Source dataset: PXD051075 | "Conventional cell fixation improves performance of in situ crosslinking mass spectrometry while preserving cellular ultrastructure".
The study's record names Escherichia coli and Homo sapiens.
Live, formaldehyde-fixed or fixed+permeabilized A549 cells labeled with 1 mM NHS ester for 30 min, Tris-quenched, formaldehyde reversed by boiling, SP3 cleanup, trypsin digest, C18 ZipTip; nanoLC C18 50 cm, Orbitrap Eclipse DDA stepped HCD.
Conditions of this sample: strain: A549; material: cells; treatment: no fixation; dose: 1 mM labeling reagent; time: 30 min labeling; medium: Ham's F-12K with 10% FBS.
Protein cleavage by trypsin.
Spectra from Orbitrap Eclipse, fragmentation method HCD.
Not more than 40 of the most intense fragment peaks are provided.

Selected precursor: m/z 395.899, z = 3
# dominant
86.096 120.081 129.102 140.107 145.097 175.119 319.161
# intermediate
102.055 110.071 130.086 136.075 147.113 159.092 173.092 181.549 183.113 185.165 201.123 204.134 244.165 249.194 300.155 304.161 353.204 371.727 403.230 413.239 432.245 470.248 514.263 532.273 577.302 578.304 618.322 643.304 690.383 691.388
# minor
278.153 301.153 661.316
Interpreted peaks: 175.12 y1 +R | 304.16 y2 +E | 403.23 y3 +V | 532.27 y4 +E | 661.32 y5 +E | 514.26 y4-18 | 643.30 y5-18 | 86.10 imm L/I | 102.06 imm E
Rank 1: VKK(+56.03)LEEVER (confidence 50%); VK(+56.03)KLEEVER (confidence 40%)
The fragments leave the site open.
Protein's organism: Homo sapiens
Observed mass: 1184.675 Da